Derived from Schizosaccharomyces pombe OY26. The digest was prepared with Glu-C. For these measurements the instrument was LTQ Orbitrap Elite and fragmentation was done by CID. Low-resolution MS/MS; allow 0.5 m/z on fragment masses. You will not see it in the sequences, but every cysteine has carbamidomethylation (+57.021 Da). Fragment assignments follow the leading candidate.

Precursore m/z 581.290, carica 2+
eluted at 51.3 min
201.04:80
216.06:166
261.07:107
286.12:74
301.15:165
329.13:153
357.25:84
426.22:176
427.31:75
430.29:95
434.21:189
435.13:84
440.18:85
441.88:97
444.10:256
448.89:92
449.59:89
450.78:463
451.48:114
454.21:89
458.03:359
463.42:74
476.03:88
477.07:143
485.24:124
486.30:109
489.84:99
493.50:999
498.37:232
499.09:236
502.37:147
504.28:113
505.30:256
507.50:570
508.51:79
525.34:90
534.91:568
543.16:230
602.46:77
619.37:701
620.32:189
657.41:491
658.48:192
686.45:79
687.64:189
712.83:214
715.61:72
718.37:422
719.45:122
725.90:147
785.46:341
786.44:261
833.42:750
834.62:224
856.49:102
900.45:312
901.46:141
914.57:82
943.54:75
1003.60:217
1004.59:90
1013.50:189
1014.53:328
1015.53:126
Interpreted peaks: y4 = 434.21; y5 +A = 505.30; y6 +N = 619.37; y7 +V = 718.37; y8 +D = 833.42; y10 +GL = 1003.60; y10²⁺ = 502.37; b3 +SAG = 216.06; b4 +L = 329.13; b5 +D = 444.10; b6 +V = 543.16; b7 +N = 657.41; b9 +AK = 856.49; b10 +S = 943.54; b11 +A = 1014.53; y2-H2O = 201.04; b5-H2O = 426.22; b6-H2O = 525.34; b10-H2O²⁺ = 463.42; a4 or y6-H2O²⁺ = 301.15; y6 isotope = 620.32; b7 isotope = 658.48; y7 isotope = 719.45; y8 isotope = 834.62; y10 isotope = 1004.59; b11 isotope = 1015.53
Call: SAGLDVNAKSAE
P(correct): 99%
Close rivals: -
Modified residues: none | Theoretical neutral mass: 1160.5673 Da | Explained intensity: 45% | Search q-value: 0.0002 | Neutral mass: 1160.565 Da | Order taken from the database: S1-A2